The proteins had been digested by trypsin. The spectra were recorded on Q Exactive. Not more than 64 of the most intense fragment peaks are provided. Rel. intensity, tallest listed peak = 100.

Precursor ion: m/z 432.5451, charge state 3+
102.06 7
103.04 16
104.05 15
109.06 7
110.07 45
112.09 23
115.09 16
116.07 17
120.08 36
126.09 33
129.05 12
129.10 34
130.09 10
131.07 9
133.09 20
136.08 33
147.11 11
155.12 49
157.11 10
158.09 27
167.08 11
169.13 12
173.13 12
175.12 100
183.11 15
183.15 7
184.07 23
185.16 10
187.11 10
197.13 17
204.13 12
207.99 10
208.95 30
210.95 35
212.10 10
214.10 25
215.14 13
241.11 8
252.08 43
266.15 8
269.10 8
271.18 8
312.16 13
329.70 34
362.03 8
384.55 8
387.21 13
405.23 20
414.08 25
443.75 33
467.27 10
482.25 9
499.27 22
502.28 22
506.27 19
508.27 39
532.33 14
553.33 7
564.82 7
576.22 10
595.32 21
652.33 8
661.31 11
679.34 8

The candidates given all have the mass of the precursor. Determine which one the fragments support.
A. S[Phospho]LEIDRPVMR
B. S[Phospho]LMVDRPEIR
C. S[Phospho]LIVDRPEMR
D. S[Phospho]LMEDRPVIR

A = S[Phospho]LEIDRPVMR. Per candidate, the matched b and y ions number 8 for A, 3 for B, 3 for C and 3 for D.

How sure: confident, 99%
Labelled peaks:
m/z 102.06: Imm-E
m/z 104.05: Imm-M
m/z 112.09: Imm-R-NH3
m/z 157.11: y1-H2O
m/z 158.09: y1-NH3
m/z 175.12: y1
m/z 183.11: b2-H3PO4
m/z 312.16: b3-H3PO4
m/z 329.70: y5^2
m/z 387.21: y6^2
m/z 405.23: y3
m/z 443.75: y7^2
m/z 499.27: y8-H2O^2
m/z 502.28: y4
m/z 508.27: y8^2
m/z 564.82: y9^2